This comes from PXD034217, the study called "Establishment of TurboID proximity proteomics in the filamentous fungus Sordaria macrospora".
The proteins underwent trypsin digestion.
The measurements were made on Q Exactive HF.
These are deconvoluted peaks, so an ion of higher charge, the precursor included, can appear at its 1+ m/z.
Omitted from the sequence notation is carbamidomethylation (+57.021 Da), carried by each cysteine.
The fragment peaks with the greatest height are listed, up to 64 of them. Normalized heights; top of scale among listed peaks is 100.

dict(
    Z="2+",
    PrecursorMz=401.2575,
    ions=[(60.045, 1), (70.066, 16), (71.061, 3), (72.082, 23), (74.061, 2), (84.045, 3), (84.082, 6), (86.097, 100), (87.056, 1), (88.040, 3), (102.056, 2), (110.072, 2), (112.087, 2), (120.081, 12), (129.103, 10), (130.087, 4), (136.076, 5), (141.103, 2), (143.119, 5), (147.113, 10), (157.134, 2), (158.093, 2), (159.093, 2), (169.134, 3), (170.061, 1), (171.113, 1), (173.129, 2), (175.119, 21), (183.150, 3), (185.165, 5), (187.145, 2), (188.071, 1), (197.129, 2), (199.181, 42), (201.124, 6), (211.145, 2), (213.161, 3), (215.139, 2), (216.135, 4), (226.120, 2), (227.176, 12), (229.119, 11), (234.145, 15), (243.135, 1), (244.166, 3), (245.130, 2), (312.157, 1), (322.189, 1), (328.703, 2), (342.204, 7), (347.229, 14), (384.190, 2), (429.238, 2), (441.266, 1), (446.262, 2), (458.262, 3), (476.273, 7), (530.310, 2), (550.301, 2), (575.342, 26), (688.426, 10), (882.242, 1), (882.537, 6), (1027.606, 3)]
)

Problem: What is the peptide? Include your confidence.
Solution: LLVELSK
Est. probability: 0.99

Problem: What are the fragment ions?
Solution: 60.045 (immonium S); 72.082 (immonium V); 84.045 (immonium E-H2O); 84.082 (immonium K-NH3); 86.097 (immonium L/I); 102.056 (immonium E); 129.103 (y1-H2O); 130.087 (y1-NH3); 147.113 (y1); 173.129 (internal LS-CO); 185.165 (internal LV-CO); 199.181 (a2); 201.124 (internal LS); 213.161 (internal LV); 215.139 (internal EL-CO); 216.135 (y2-H2O); 227.176 (b2); 229.119 (internal VE); 234.145 (y2); 243.135 (internal EL); 342.204 (internal LVE); 347.229 (y3); 429.238 (internal VELS); 458.262 (y4-H2O); 476.273 (y4); 575.342 (y5); 688.426 (y6)